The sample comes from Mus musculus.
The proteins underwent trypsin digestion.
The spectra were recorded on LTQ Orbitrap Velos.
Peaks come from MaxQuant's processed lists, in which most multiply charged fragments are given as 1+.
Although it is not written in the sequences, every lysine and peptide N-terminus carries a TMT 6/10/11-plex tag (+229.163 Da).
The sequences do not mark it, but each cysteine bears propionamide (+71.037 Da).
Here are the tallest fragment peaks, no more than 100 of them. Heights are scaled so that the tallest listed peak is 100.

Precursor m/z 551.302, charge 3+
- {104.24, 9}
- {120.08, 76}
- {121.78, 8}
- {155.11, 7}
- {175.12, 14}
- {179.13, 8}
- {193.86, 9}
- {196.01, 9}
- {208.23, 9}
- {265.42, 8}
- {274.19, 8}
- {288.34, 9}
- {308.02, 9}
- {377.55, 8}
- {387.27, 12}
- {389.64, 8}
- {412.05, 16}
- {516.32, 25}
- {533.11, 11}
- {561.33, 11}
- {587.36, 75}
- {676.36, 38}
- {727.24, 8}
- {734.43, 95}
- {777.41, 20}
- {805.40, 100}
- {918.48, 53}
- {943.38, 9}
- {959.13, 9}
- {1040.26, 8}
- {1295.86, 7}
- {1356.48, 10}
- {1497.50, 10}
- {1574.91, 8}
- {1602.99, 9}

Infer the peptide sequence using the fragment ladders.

Given a precursor m/z of 551.302 and a charge of 3+, the neutral mass equals 1650.884 Da.

The y ions, taken from the C-terminus, build up from water plus a proton (19.018):
y1 175.12: +156.10 = R
y2 274.19: +99.07 = V
y3 387.27: +113.08 = L/I
y4 516.32: +129.05 = E
y5 587.36: +71.04 = A
y6 734.43: +147.07 = F
Mass difference, last y ion to MH+: 917.46 = a stretch of undetermined residues

b series from the N-terminal end, starting value H+ (1.007):
b(n) 561.33: +560.32 = a stretch of undetermined residues
b(n) 676.36: +115.03 = D
b(n) 805.40: +129.04 = E
b(n) 918.48: +113.08 = L/I

Together the steps give [560.32 Da]DELFAELVR, with each open stretch written as its mass. L stands for leucine or isoleucine, which have the same mass.

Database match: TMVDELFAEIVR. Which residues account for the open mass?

(+229.16)-TMV weighs 560.320, for the gap of 560.32.
The peptide's calculated mass is 1650.885 Da.

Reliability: confident, 99%
Marked peaks:
805.40,b5
734.43,y6
120.08,Imm-F
587.36,y5
918.48,b6
676.36,b4
516.32,y4
175.12,y1
387.27,y3
561.33,b3
274.19,y2